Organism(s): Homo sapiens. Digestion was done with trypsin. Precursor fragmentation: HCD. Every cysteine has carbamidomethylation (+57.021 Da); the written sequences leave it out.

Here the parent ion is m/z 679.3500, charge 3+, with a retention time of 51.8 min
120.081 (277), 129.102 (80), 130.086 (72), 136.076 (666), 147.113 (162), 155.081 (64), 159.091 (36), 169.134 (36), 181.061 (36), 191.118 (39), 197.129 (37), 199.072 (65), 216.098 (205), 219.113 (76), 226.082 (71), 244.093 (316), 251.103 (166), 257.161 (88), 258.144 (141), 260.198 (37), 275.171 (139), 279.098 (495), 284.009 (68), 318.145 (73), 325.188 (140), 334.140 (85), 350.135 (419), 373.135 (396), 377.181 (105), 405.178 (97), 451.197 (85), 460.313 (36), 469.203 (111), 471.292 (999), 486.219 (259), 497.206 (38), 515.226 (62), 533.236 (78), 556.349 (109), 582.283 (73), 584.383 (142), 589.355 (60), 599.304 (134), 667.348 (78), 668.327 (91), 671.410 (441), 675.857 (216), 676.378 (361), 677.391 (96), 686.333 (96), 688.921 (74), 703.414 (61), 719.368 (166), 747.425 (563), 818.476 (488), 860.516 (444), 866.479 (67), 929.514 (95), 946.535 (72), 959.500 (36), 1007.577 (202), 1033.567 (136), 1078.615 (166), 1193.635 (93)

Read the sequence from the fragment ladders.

Since the precursor at m/z 679.3500 has charge 3+, its neutral mass is 2035.028 Da.

y series read C-terminus first; origin at water plus a proton (19.018):
y1 147.113: +128.095 = K
y2 275.171: +128.058 = Q
y4 471.292: +196.121 = possibly P + V (order not shown)
y5 584.383: +113.091 = L/I
y6 671.410: +87.027 = S
y7 818.476: +147.066 = F
y8 946.535: +128.059 = Q
y9 1033.567: +87.032 = S
MH+ minus the last y ion: 1002.47 = an unresolved gap

b series read N-terminus first; origin at a proton (1.007):
b2 244.093: +243.086 = possibly D + Q, or E + N, or G + W (order not shown)
b3 373.135: +129.042 = E
b4 486.219: +113.084 = L/I
b5 599.304: +113.085 = L/I
b6 686.333: +87.029 = S

Joining the ladders at b 686.333 and y 1033.567: 317.14 = an unresolved gap

The steps fix [gap 243.086]ELLS[gap 317.14]SQFSL[gap 196.121]QK, where a mass stands for residues that they leave open. L = Leu or Ile.

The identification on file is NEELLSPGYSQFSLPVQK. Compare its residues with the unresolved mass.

243.086: NE, 243.086 by calculation
317.14: PGY, 317.138 by calculation
196.121: PV, 196.121 by calculation
Total: 2035.026 Da calculated, 2035.028 Da from the precursor.

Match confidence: very strong
Fragment matches:
| m/z | ion |
|---|---|
| 147.11 | y(1)+ +K |
| 275.17 | y(2)+ +Q |
| 471.29 | y(4)+ +PV |
| 584.38 | y(5)+ +L |
| 671.41 | y(6)+ +S |
| 818.48 | y(7)+ +F |
| 946.54 | y(8)+ +Q |
| 1033.57 | y(9)+ +S |
| 675.86 | y(12)++ +PGY |
| 719.37 | y(13)++ +S |
| 244.09 | b(2)+ +NE |
| 373.14 | b(3)+ +E |
| 486.22 | b(4)+ +L |
| 599.30 | b(5)+ +L |
| 686.33 | b(6)+ +S |
| 129.10 | y(1)-H2O+ |
| 130.09 | y(1)-NH3+ |
| 257.16 | y(2)-H2O+ |
| 258.14 | y(2)-NH3+ |
| 929.51 | y(8)-NH3+ |
| 667.35 | y(12)-NH3++ |
| 226.08 | b(2)-H2O+ |
| 668.33 | b(6)-H2O+ |
| 216.10 | a(2)+ |
| 155.08 | internal PG |
| 169.13 | internal PV-CO |
| 197.13 | internal PV |
| 251.10 | internal YS |
| 318.15 | internal PGY |
| 325.19 | internal PVQ |
| 405.18 | internal SPGY |
| 533.24 | internal PGYSQ |
| 120.08 | imm. F |
| 136.08 | imm. Y |